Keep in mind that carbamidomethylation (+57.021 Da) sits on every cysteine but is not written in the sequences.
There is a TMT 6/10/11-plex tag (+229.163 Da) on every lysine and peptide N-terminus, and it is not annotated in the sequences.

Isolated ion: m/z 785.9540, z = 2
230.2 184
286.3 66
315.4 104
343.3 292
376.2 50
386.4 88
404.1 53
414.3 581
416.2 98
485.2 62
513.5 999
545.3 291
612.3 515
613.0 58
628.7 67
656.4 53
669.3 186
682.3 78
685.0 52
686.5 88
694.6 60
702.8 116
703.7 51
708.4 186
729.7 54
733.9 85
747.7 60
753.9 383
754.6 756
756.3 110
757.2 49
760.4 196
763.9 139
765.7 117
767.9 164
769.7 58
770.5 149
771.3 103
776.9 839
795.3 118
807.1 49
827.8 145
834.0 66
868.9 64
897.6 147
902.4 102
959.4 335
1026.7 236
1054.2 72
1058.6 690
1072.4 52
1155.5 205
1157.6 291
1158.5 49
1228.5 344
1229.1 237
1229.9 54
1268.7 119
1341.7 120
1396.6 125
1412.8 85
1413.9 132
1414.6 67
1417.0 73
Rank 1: LAVVGDLEEIQR [0.99]
Modifications: only the fixed ones
Chemical formula: C66[13C]4H120N17[15N]O22
Theoretical neutral mass: 1569.8929 Da
Bond coverage: 10 of 11
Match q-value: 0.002
Protein: Gamma-tubulin complex component 6 (Tubgcp6, G5E8P0)
Protein's organism: Mus musculus
Neutral mass: 1569.893 Da
Matched peaks: y3 (416.2), y4 (545.3), y7 (902.4), y8 (959.4), y9 (1058.6), y10 (1157.6), y11 (1228.5), b1 (343.3), b2 (414.3), b3 (513.5), b4 (612.3), b5 (669.3), b7 (897.6), b8 (1026.7), b9 (1155.5), b10 (1268.7), b11 (1396.6), y2-NH3 (286.3), y5-H2O (656.4), y6-NH3 (770.5), a1 (315.4), a2 (386.4), a3 (485.2), parent-H2O^2+ (776.9), y10 isotope (1158.5)

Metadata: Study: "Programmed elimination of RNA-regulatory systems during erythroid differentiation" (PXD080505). The study covers Homo sapiens and Mus musculus. Experimental condition: material: sorted blood reticulocytes; method: TMT multiplexed, SPS-MS3 with FAIMS; fraction: BPRP fraction 03. The peptides come from proteins digested with trypsin. Fragment ions were generated by CID. Fragment m/z values are accurate only to about 0.5.